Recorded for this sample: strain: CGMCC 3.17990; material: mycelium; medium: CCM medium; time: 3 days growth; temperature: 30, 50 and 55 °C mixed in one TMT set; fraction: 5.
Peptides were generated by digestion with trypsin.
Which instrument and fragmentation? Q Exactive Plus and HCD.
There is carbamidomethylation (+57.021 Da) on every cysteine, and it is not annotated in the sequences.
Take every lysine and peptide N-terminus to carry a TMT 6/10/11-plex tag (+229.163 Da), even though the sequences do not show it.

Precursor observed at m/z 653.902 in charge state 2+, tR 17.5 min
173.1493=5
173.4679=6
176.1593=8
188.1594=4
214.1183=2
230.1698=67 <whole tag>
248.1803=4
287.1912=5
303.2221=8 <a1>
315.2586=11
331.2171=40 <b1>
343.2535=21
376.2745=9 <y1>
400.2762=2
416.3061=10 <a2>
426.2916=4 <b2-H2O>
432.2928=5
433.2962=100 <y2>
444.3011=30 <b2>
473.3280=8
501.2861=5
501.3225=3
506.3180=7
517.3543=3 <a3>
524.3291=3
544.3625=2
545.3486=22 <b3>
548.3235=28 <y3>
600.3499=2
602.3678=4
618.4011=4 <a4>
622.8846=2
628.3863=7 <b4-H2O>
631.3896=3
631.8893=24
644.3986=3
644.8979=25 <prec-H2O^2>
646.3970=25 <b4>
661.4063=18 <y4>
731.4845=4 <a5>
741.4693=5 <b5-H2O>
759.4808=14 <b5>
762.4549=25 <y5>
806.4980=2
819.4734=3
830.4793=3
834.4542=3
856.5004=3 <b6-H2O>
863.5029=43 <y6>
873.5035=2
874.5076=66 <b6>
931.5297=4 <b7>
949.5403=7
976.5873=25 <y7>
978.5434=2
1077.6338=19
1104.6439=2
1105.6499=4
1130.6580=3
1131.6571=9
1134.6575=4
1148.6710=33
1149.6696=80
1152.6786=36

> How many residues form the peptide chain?
Peptide length = 8 residues.

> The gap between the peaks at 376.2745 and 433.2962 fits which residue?
The peaks are 57.0217 apart, matching glycine (G) with residue mass 57.0215.

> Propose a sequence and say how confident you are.
TITTIDGK
ID confidence: 99%
Another precursor seems to contribute: VGDVYAPK, charge 2, m/z 653.89; its peaks: 473.3280: y2, 501.2861: b3, 544.3625: y3, 806.4980: y5, 834.4542: b6, 978.5434: y7